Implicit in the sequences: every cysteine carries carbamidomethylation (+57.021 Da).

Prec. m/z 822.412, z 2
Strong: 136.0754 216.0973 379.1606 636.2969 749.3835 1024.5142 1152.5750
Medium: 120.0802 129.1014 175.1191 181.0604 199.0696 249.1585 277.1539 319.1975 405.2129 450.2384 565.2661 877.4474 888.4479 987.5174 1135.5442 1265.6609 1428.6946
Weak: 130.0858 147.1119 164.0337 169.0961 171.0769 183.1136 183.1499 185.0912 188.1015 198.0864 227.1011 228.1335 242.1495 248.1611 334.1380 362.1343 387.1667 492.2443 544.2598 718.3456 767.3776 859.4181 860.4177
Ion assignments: 147.1119 is y1+, 248.1611 is y2+, 319.1975 is y3+, 450.2384 is y4+, 565.2661 is y5+, 636.2969 is y6+, 749.3835 is y7+, 877.4474 is y8+, 1024.5142 is y9+, 1152.5750 is y10+, 1265.6609 is y11+, 216.0973 is b2+, 379.1606 is b3+, 492.2443 is b4+, 767.3776 is b6+, 129.1014 is y1-H2O+, 130.0858 is y1-NH3+, 860.4177 is y8-NH3+, 1135.5442 is y10-NH3+, 198.0864 is b2-H2O+, 199.0696 is b2-NH3+, 362.1343 is b3-NH3+, 188.1015 is a2+, 242.1495 is int. LQ, 249.1585 is int. YL-CO, 277.1539 is int. YL, 405.2129 is int. QYL, 120.0802 is Imm-F, 136.0754 is Imm-Y
Shortlist:
1) SQYLQFQLADMATK - high
Formula: C73H114N18O23S | Source protein: Isobutyryl-CoA dehydrogenase, mitochondrial (Acad8, Q9D7B6) | Protein's organism: Mus musculus | Residues the ladder does not order: S1-Q2

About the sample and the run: The material is from Mus musculus. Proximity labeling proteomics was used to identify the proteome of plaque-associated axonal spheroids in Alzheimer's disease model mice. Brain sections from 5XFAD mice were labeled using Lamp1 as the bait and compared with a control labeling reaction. Proteolytic enzyme: trypsin. Instrument: Q Exactive (fragmentation by HCD).